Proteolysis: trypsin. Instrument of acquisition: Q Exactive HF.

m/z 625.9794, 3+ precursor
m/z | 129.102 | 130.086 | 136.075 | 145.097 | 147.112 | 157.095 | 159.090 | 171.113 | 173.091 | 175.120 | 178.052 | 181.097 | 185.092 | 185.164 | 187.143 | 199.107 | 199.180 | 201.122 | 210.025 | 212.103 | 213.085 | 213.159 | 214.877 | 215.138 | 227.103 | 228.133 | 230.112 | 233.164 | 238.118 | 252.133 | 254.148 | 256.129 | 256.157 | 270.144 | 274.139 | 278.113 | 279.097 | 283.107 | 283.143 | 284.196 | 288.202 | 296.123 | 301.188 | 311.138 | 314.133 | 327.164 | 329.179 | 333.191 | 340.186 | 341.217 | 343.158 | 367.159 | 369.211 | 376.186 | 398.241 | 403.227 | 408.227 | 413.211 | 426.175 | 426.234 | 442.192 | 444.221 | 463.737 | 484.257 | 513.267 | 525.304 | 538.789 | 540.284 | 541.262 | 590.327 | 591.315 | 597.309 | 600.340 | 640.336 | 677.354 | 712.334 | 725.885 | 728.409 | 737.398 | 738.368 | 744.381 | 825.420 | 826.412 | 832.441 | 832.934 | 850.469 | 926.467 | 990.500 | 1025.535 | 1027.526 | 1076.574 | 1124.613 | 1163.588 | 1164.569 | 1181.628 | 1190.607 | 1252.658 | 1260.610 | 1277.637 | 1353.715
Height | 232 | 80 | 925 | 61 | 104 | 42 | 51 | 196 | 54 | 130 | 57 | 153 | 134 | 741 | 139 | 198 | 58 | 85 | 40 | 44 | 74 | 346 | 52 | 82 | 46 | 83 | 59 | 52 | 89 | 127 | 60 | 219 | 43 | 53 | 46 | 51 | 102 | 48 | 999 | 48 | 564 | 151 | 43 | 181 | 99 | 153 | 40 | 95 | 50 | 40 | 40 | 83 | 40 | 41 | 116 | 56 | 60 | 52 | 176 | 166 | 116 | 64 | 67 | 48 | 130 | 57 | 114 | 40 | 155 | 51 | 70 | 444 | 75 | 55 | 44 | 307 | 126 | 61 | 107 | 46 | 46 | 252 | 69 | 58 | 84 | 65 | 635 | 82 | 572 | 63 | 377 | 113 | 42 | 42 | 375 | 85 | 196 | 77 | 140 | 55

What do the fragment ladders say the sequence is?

With m/z 625.9794 and charge 3+, the precursor has a neutral mass of 1874.916 Da.

The y-ion series, read from the C-terminus, with a start of 19.018 (water plus a proton):
y1 175.120: +156.102 = R
y2 288.202: +113.082 = L/I
y3 403.227: +115.025 = D
y4 540.284: +137.057 = H
y5 597.309: +57.025 = G
y6 712.334: +115.025 = D
y7 825.420: +113.086 = L/I
y8 926.467: +101.047 = T
y9 1025.535: +99.068 = V
y10 1124.613: +99.078 = V
y11 1181.628: +57.015 = G
y12 1252.658: +71.030 = A
y13 1353.715: +101.057 = T
From the last y ion to the intact peptide (MH+): 522.21 = a stretch that the mass alone does not identify

What the steps support is [522.21]TAGVVTLDGHDLR; they leave the rest open. Read L as L or I.

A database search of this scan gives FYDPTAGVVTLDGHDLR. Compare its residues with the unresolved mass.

FYDP weighs 522.211, for the gap of 522.21.
Total: 1874.916 Da calculated, 1874.916 Da from the precursor.

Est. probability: 0.99
Annotation: 283.143 [a2]; 136.075 [imm Y]; 926.467 [y8]; 1025.535 [y9]; 288.202 [y2]; 597.309 [y5]; 1181.628 [y11]; 712.334 [y6]; 825.420 [y7]; 129.102 [internal-GV-CO]; 199.107 [internal-PT]; 1252.658 [y12]; 171.113 [internal-PT-CO]; 311.138 [b2]; 426.234 [internal-PTAGV]; 181.097 [internal-PT-H2O]; 327.164 [internal-PTAG]; 296.123 [internal-DPT-H2O]; 187.143 [internal-TL-CO]; 185.092 [internal-DP-CO]; 175.120 [y1]; 513.267 [y9^2+]; 252.133 [internal-PTA-H2O]; 725.885 [y14^2+]; 1124.613 [y10]; 279.097 [internal-YD]; 314.133 [internal-DPT]; 201.122 [internal-VT]; 228.133 [internal-AGV]; 215.138 [internal-TL]; 213.085 [internal-DP]; 591.315 [y11^2+]; 463.737 [y8^2+]; 145.097 [internal-TA-CO]; 230.112 [internal-TAG]; 525.304 [internal-PTAGVV]; 403.227 [y3]; 1353.715 [y13]; 173.091 [internal-TA]; 270.144 [internal-PTA]; 413.211 [y7^2+]; 484.257 [y14^3+]; 212.103 [internal-TAG-H2O]; 677.354 [y13^2+]; 157.095 [internal-GV]; 540.284 [y4]; 329.179 [internal-TAGV]
Likely also present: IVATTLSNPELFKEWK/3 at m/z 626.01, with 147.112 [y1]; 213.159 [b2]; 284.196 [b3]; 333.191 [y2]; 590.327 [y4]; 737.398 [y5]; 1076.574 [y8]